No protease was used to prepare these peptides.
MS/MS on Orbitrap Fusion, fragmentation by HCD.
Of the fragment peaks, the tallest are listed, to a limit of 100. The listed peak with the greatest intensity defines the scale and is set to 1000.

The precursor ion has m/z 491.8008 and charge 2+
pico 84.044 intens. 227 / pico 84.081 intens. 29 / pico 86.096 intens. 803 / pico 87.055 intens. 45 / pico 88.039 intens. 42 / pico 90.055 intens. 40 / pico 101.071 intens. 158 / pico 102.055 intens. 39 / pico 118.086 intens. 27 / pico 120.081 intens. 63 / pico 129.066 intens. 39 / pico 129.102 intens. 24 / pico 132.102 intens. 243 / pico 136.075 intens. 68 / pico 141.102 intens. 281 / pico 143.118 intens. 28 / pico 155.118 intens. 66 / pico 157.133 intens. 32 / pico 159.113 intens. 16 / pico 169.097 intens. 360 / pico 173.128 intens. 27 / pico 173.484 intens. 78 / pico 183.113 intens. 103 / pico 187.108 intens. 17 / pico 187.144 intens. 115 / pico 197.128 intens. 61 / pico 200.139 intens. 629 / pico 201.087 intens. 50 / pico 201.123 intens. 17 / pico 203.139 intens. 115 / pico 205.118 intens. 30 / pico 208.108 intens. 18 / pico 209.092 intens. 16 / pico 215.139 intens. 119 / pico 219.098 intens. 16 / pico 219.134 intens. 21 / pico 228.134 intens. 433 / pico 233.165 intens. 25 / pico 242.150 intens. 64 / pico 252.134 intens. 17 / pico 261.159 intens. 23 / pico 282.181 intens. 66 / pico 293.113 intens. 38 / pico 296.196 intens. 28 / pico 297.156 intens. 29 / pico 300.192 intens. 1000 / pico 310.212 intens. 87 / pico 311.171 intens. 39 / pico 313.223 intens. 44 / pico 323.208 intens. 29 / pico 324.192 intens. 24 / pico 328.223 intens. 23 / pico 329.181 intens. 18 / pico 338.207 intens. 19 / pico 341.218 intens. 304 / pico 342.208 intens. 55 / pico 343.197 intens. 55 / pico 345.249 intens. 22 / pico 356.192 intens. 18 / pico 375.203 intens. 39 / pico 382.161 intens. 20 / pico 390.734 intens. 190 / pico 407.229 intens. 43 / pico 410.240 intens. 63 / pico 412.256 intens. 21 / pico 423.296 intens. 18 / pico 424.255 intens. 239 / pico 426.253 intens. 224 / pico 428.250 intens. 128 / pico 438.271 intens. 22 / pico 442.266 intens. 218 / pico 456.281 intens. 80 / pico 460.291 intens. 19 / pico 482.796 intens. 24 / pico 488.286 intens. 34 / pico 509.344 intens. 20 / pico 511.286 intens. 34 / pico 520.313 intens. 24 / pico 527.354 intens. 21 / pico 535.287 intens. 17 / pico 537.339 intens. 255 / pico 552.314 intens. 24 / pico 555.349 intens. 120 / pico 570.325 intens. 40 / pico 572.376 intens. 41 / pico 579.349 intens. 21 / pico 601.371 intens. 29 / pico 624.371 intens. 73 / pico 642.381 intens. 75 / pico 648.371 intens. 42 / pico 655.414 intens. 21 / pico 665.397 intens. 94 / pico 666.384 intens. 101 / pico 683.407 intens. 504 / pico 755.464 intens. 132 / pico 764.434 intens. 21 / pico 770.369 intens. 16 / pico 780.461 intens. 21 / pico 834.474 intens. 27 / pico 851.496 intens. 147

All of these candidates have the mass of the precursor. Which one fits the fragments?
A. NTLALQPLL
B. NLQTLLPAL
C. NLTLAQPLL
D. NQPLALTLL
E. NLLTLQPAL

E, which is NLLTLQPAL.

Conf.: 99%
Assigned peaks:
84.04  imm(Q-NH3)
86.10  imm(L/I)
87.06  a1+
101.07  imm(Q)
132.10  y1+
141.10  int PA-CO
169.10  int PA
187.14  int LT-CO
197.13  int LT-H2O
200.14  a2+
203.14  y2+
215.14  int LT
228.13  b2+
242.15  int LQ
282.18  y3-H2O+
297.16  int QPA
300.19  y3+
310.21  int LLT-H2O
313.22  a3+
323.21  b3-H2O+
324.19  b3-NH3+
328.22  int LLT
341.22  b3+
343.20  int TLQ
410.24  y4-H2O+
424.26  b4-H2O+
428.25  y4+
442.27  b4+
456.28  int LTLQ
482.80  parent-H2O++
527.35  a5+
537.34  b5-H2O+
555.35  b5+
624.37  y6-H2O+
642.38  y6+
655.41  a6+
665.40  b6-H2O+
666.38  b6-NH3+
683.41  b6+
755.46  y7+
780.46  b7+
834.47  b8-NH3+
851.50  b8+